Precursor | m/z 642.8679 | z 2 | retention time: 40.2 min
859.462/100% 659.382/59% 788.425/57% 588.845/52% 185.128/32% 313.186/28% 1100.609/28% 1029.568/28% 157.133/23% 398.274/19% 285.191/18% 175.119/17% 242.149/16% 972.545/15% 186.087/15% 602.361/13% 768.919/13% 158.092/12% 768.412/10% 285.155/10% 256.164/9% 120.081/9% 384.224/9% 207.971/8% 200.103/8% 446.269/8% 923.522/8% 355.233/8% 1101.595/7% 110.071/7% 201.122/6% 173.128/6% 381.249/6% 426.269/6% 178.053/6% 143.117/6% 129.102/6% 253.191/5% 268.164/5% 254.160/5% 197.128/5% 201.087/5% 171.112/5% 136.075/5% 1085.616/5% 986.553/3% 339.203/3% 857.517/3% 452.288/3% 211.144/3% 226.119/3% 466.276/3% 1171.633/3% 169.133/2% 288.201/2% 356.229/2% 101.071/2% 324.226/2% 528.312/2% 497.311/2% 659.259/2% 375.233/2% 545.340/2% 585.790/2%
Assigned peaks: y1 +R (175.119) | y2 +L (288.201) | y3 +S (375.233) | y4 +A (446.269) | y5 +V (545.340) | y6 +G (602.361) | y7 +G (659.382) | y8 +E (788.425) | y9 +A (859.462) | y10 +L (972.545) | y11 +G (1029.568) | y12 +A (1100.609) | y13 +A (1171.633) | b2 +LA (185.128) | b3 +A (256.164) | b4 +G (313.186) | b5 +L (426.269) | b6 +A (497.311) | y1-NH3 (158.092) | y5-NH3 (528.312) | a2 (157.133) | a4 (285.191) | a5 (398.274) | GL-CO internal (143.117) | GL internal (171.112) | SL-CO internal (173.128) | AAG internal (200.103) | AE internal (201.087) | SL internal (201.122) | AGL internal (242.149) | GGVA internal (285.155)
Top candidate: LAAGLAEGGVASLR
Est. probability: 0.99
Intensity explained: 70%; Bond coverage: 13 of 13; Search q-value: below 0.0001; Source protein: Alpha/beta hydrolase (RAM_10860, A0A9R0NU45); Position in protein: 52-65; Taxon: Amycolatopsis mediterranei; Order not shown by the fragments: none

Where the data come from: Species: Amycolatopsis mediterranei S699. Recorded for this sample: material: cells. Cleaved with trypsin. Spectra from Q Exactive.